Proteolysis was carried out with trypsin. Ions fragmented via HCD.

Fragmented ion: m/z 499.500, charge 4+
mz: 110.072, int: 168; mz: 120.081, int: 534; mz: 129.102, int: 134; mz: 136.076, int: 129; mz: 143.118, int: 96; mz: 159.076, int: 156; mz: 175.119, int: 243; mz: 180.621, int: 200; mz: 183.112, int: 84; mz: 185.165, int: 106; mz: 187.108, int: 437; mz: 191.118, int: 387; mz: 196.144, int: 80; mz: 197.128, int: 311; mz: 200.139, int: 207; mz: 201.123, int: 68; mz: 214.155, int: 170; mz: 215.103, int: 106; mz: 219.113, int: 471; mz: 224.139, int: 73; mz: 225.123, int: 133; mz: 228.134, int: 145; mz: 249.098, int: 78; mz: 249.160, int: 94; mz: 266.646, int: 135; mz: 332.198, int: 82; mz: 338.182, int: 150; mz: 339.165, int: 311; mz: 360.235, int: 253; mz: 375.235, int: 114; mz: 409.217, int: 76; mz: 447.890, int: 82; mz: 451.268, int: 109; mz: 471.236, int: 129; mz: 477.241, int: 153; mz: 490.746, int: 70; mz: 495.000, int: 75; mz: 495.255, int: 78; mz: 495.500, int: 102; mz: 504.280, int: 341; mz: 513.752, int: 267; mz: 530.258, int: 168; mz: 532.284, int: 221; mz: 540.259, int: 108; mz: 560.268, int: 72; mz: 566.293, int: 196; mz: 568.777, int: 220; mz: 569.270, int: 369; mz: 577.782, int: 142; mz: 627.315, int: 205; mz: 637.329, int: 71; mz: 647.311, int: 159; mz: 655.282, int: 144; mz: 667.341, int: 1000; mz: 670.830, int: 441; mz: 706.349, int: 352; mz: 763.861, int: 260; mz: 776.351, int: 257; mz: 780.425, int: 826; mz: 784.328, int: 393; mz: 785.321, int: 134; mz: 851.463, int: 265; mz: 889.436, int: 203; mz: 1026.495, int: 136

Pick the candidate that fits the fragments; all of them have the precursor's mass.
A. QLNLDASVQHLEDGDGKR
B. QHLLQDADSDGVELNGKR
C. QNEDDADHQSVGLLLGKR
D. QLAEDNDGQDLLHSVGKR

A: QLNLDASVQHLEDGDGKR. b and y ions with a match: 16 for A, 3 for B, 3 for C and 3 for D.

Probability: 0.99
What each peak is: y12^2+ (670.830), int. SV (187.108), y10-NH3^2+ (569.270), y13^2+ (706.349), b3-NH3 (339.165), y9^2+ (513.752), y14^2+ (763.861), y7 (776.351), y3 (360.235), y1 (175.119), y5 (532.284), y10-H2O^2+ (568.777), int. LN-CO (200.139), y11^2+ (627.315), y8 (889.436), y3^2+ (180.621), b5-H2O (566.293), a2 (214.155), Imm-H (110.072), y6 (647.311), int. AS (159.076), b3-H2O (338.182), int. LN (228.134), y10^2+ (577.782), y9 (1026.495), y5^2+ (266.646), b2-NH3 (225.123), y13^3+ (471.236), b4-H2O (451.268), prec-H2O^4+ 13C (495.255), prec-H2O^4+ (495.000), b2-H2O (224.139), b6-H2O (637.329)